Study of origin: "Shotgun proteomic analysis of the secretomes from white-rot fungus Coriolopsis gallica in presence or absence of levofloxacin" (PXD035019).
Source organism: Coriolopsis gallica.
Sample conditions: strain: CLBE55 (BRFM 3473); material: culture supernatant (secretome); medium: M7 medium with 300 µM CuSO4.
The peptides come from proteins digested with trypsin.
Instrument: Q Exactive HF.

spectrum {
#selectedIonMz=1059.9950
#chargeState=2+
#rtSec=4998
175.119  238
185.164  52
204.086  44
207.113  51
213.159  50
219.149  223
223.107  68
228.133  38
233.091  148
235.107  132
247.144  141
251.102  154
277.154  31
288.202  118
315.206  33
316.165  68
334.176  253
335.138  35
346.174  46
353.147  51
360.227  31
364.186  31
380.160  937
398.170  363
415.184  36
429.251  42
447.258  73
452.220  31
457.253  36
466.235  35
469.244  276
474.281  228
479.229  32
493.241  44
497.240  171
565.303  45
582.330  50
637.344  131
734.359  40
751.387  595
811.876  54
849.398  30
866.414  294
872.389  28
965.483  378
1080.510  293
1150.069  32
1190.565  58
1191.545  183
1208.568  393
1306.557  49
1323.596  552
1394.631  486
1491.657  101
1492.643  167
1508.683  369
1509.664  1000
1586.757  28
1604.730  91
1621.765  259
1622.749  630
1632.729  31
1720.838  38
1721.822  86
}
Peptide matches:
1) YSFVLN(+0.98)ADQDVDNYWIR: very high
Formula: C97H135N23O31; Error: +2.8 ppm; Cleavages seen: 15 of 16; Measured neutral mass: 2117.975 Da; Residues whose order the peaks leave open: Y1-S2
Ions assigned: y1 (175.119), int VL-28 (185.164), int SF-28 (207.113), int VL (213.159), int FV-28 (219.149), a2 (223.107), b2-18 (233.091), int SF (235.107), int FV (247.144), b2 (251.102), y2 (288.202), int SFV-18 (316.165), int SFV (334.176), int FVL (360.227), b3-18 (380.160), b3 (398.170), int LN(+0.98)AD (415.184), int SFVL (447.258), y3-17 (457.253), a4 (469.244), y3 (474.281), b4-18 (479.229), b4 (497.240), y4 (637.344), y5-17 (734.359), y5 (751.387), y13^2 (811.876), y6 (866.414), y7 (965.483), y8 (1080.510), y9-18 (1190.565), y9-17 (1191.545), y9 (1208.568), y10-17 (1306.557), y10 (1323.596), y11 (1394.631), y12-18 (1491.657), y12-17 (1492.643), y12 (1509.664), y13-18 (1604.730), y13 (1622.749), y14 (1721.822)